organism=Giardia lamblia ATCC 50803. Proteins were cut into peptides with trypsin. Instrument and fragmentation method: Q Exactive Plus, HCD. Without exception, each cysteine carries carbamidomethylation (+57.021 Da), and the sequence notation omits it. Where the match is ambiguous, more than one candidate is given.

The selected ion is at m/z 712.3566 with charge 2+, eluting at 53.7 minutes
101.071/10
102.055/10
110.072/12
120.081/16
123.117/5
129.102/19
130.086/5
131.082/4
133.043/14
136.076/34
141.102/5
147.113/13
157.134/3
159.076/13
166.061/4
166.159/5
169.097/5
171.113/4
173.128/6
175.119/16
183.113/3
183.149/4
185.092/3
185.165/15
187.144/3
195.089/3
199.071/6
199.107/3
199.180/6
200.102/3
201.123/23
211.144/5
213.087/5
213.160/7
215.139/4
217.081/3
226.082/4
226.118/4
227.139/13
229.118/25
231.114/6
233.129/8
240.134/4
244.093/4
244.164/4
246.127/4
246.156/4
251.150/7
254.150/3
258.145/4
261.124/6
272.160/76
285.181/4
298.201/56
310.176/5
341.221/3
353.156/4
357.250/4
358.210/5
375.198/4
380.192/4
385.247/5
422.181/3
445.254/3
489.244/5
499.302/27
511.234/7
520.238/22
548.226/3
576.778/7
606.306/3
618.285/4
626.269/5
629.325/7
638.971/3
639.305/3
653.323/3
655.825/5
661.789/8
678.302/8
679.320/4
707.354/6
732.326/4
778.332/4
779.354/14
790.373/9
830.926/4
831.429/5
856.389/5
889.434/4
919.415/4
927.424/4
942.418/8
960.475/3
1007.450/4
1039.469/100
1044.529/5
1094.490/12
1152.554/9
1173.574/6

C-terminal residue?
Arginine, symbol R.

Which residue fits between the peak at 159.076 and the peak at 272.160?
Gap: 113.084 | Match: leucine or isoleucine (L/I) | Residue mass: 113.084

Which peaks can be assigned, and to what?
175.119 = y1 +R | 678.302 = y6 | 779.354 = y7 +T | 942.418 = y8 +Y | 1039.469 = y9 +P | 520.238 = y9^2 | 1152.554 = y10 +L | 576.778 = y10^2 | 159.076 = b2 +SA | 272.160 = b3 +I | 385.247 = b4 +L | 511.234 = y9-18^2 | 254.150 = b3-18 | 131.082 = a2 | 244.164 = a3 | 357.250 = a4 | 102.055 = immonium E | 136.076 = immonium Y

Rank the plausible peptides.
* SAILPYTGEESTR, probability 99%
Apparently also in the isolation window: DLVSGNETALCSR (2+), giving 229.118 = b2 | 422.181 = y3 | 606.306 = y5 | 707.354 = y6 | 1094.490 = y10